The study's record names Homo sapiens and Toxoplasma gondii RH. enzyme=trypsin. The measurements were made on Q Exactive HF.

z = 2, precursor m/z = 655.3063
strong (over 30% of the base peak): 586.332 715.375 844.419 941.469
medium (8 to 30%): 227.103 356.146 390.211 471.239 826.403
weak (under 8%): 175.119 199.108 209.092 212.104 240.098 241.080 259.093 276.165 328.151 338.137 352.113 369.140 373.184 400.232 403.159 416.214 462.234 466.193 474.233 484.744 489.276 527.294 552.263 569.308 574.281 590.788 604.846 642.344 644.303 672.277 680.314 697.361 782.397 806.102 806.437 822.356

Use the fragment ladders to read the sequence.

Precursor: m/z 655.3063; charge: 2+; neutral mass: 1308.598 Da.

y ladder as read from the C-terminus, with water plus a proton (19.018) as the base:
y1 175.119: +156.101 = R
y3 390.211: +215.092 = possibly N + T, or Q + S
y4 489.276: +99.065 = V
y5 586.332: +97.056 = P
y6 715.375: +129.043 = E
y7 844.419: +129.044 = E
y8 941.469: +97.050 = P
End of the y ladder to MH+: 368.14 = an unassigned stretch

The b ladder begins at 1.007 (a proton) and is read from the N-terminus:
b? 240.098: +239.091 = an unassigned stretch
b? 369.140: +129.042 = E
b? 466.193: +97.053 = P

What the steps support is {239.091}EPEEPV{215.092}R; they leave the rest open.

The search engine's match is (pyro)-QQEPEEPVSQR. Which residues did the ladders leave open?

(pyro)-QQ weighs 239.091, for the gap of 239.091.
SQ weighs 215.091, for the gap of 215.092.
Whole peptide: calculated 1308.595 Da, measured 1308.598.

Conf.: very high, 99%
What each peak is:
175.12	y1
199.11	internal-EP-CO
209.09	internal-EP-H2O
212.10	a2
227.10	internal-EP
240.10	b2
241.08	internal-EE-H2O
259.09	internal-EE
338.14	internal-EPE-H2O
352.11	b3-NH3
356.15	internal-EPE
369.14	b3
373.18	y3-NH3
390.21	y3
462.23	y8-H2O 2+
466.19	b4
471.24	y8 2+
489.28	y4
569.31	y5-NH3
586.33	y5
590.79	y10-H2O 2+
697.36	y6-H2O
715.38	y6
826.40	y7-H2O
844.42	y7
941.47	y8